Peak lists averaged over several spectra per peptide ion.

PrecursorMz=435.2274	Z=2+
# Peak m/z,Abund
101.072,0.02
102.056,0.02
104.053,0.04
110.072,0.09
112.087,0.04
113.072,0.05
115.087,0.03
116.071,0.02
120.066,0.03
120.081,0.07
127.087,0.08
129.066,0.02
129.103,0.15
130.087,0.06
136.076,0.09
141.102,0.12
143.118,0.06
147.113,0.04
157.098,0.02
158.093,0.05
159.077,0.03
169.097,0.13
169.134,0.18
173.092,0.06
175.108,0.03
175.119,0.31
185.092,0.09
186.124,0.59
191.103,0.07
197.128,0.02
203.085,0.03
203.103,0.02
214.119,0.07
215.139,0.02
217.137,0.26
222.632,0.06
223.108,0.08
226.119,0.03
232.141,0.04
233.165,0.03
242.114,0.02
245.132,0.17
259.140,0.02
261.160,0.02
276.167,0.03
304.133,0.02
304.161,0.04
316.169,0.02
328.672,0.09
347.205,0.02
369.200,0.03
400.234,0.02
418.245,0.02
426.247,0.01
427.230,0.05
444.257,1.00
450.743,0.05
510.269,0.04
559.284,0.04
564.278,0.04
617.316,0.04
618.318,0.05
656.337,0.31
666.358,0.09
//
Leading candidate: NVPDPATR
P(correct): 99%
Chemical formula: C36H60N12O13 | Monoisotopic mass: 868.4403 Da | Share of listed intensity explained: 59%
Fragment assignments:
- y(4)+, 444.257
- a(2)+, 186.124
- y(1)+, 175.119
- y(6)+, 656.337
- int VP-CO, 169.134
- int PA, 169.097
- int PA-CO, 141.102
- y(6)++, 328.672
- b(2)+, 214.119
- y(4)++, 222.632
- int AT, 173.092
- y(1)-NH3+, 158.093
- y(4)-NH3+, 427.230
- y(5)+, 559.284
- imm R-NH3, 112.087
- y(7)-H2O++, 369.200
- y(2)+, 276.167
- y(2)-NH3+, 259.140
- y(3)+, 347.205
- int VP, 197.128
- y(4)-H2O+, 426.247

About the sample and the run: The sample was prepared from Escherichia coli. Tandem mass spectra were obtained by HCD.